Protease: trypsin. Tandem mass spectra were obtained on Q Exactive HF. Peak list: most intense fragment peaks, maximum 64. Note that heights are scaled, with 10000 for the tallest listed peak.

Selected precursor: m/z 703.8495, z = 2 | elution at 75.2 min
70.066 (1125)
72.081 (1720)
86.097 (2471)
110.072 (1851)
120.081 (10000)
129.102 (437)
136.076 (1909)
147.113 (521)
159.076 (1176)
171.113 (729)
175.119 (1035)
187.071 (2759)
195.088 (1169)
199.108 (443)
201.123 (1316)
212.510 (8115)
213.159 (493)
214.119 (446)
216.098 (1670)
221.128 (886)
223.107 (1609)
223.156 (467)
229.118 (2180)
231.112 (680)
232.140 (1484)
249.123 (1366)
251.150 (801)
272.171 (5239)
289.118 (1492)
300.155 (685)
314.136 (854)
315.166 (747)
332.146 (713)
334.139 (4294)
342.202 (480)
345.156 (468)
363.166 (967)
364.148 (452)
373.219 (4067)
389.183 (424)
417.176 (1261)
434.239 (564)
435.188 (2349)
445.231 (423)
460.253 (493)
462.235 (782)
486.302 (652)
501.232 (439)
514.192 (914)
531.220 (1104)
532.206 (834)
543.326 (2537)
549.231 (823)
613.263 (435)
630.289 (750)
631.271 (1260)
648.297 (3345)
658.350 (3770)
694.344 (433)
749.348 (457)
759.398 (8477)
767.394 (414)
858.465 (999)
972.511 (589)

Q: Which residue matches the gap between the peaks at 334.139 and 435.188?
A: For a gap of 101.049, the match is threonine (T), with residue mass 101.048.

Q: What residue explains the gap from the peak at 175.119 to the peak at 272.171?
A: The residue matching the gap of 97.052 is proline (P), residue mass 97.053.

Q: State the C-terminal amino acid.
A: Arginine (R).

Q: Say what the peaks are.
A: 175.119 -> y1+ +R, 272.171 -> y2+ +P, 373.219 -> y3+ +T, 486.302 -> y4+ +I, 543.326 -> y5+ +G, 658.350 -> y6+ +N[Deamidated], 759.398 -> y7+ +T, 858.465 -> y8+ +V, 972.511 -> y9+ +N, 187.071 -> b2+ +DA, 334.139 -> b3+ +F, 435.188 -> b4+ +T, 549.231 -> b5+ +N, 648.297 -> b6+ +V, 749.348 -> b7+ +T, 417.176 -> b4-H2O+, 531.220 -> b5-H2O+, 532.206 -> b5-NH3+, 630.289 -> b6-H2O+, 631.271 -> b6-NH3+, 159.076 -> a2+, 171.113 -> int(GI), 199.108 -> int(TP), 201.123 -> int(VT), 214.119 -> int(NV), 216.098 -> int(TN), 221.128 -> int(FT-CO), 231.112 -> int(FT-H2O), 249.123 -> int(FT), 315.166 -> int(TNV), 345.156 -> int(FTN-H2O), 363.166 -> int(FTN), 462.235 -> int(FTNV), 70.066 -> imm. P, 72.081 -> imm. V, 86.097 -> imm. L/I, 120.081 -> imm. F

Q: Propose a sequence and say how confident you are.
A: DAFTNVTN[Deamidated]GITPR
Confidence: very high
Also possible: none close

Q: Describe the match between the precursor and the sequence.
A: Compared with the calculated m/z (703.8492), the error amounts to +0.5 ppm.

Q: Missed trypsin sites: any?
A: No, none.

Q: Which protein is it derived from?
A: Alpha-1,4 glucan phosphorylase (CNAG_06666, J9VRE2), residues 562 to 574.

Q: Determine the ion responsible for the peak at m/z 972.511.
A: m/z 972.511 is identified as y9+, representing the last 9 residues (NVTNGITPR), charge 1+.